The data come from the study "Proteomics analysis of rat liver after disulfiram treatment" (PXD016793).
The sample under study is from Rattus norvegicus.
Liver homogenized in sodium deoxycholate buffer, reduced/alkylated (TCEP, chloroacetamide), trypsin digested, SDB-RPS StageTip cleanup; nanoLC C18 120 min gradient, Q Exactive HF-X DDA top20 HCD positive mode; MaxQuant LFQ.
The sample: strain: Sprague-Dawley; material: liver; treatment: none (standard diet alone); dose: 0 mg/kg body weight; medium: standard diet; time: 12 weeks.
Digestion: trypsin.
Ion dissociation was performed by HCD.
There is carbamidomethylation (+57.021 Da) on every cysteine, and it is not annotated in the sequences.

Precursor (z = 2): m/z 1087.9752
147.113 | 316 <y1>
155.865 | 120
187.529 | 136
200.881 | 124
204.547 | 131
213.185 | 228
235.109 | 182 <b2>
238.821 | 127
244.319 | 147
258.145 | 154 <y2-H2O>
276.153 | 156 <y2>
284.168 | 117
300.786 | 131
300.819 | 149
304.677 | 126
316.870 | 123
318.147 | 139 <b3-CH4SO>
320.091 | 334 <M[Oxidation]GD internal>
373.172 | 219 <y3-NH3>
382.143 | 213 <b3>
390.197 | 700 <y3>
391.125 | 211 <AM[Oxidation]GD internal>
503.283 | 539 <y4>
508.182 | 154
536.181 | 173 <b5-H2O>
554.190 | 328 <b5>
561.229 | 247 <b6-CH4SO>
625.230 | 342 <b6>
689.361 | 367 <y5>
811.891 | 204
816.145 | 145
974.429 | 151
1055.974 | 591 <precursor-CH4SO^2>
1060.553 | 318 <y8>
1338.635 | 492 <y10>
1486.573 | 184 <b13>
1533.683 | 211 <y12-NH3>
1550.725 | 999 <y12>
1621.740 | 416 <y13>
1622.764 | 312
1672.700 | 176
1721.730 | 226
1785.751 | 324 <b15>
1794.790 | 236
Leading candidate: YAM[Oxidation]GDAPDYDRSQWLNEK
Match confidence: firm
PTMs: oxidation on M3
Monoisotopic mass: 2173.9375 Da
Error: -0.8 ppm
Intensity explained: 71%
Cleavages seen: 11 of 17
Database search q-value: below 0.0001
Measured neutral mass: 2173.936 Da